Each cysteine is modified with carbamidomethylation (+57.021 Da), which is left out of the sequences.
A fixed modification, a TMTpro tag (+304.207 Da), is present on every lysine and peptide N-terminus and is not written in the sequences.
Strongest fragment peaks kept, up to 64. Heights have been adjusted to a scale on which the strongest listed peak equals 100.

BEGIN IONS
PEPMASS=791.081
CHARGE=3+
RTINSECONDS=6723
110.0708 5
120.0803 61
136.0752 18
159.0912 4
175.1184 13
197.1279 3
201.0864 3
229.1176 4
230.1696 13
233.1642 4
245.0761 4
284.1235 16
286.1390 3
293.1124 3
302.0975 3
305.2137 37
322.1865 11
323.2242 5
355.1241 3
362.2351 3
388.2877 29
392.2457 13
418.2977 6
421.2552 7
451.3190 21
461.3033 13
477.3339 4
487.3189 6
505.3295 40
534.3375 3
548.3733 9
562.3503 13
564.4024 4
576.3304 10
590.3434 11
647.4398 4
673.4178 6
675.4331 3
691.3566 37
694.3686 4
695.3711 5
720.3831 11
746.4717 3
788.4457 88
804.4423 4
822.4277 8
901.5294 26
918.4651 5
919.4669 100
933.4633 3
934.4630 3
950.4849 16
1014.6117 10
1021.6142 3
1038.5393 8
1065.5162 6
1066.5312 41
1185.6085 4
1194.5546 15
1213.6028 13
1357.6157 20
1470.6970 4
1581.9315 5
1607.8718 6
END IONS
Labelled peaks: 175.12 y(1); 322.19 y(2); 421.26 y(3); 534.34 y(4); 694.37 y(5); 822.43 y(6); 950.48 y(7); 1065.52 y(8); 1194.55 y(9); 1357.62 y(10); 1470.70 y(11); 392.25 b(1); 505.33 b(2); 673.42 b(4); 788.45 b(5); 901.53 b(6); 1014.61 b(7); 933.46 y(7)-NH3; 487.32 b(2)-H2O; 477.33 a(2); 229.12 internal-DI; 245.08 internal-ED; 284.12 internal-PAD; 293.11 internal-YE; 120.08 immonium F; 136.08 immonium Y; 305.21 intact tag; 934.46 y(7)-NH3 iso1
Proposed peptide: SLPADILYEDQQCLVFR
Reliability: confident
Modifications: only the fixed ones
Chemical formula: C100[13C]7H168N24[15N]2O32S
Calculated monoisotopic mass: 2370.2214 Da
Share of listed intensity explained: 52%
Protein: Adenosine 5'-monophosphoramidase HINT2 (Hint2, Q9D0S9)
Position in protein: 63-79
Taxon: Mus musculus
Observed mass: 2370.221 Da

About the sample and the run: The sample is from Mus musculus. Sample details: material: chondrocytes; extract: total protein (unenriched); fraction: 01. Peptides were generated by digestion with trypsin. The spectra were recorded on Orbitrap Fusion Lumos.